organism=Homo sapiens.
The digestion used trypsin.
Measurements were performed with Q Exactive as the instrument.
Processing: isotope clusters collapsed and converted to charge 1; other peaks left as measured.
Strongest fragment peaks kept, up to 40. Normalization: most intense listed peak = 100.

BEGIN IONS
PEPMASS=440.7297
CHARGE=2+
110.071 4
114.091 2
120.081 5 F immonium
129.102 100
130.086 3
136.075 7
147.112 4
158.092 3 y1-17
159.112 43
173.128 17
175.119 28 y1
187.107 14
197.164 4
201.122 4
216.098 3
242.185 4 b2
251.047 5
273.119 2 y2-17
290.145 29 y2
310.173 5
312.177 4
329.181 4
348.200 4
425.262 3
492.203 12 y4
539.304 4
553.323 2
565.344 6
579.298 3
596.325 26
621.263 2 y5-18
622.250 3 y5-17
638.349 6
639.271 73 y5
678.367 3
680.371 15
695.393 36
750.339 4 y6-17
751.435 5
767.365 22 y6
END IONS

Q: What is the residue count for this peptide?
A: 7 residues in total.

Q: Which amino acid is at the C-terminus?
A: Arginine, symbol R.

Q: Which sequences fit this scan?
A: IKFSDDR
Chance of being right: 99%
Competing matches: nothing close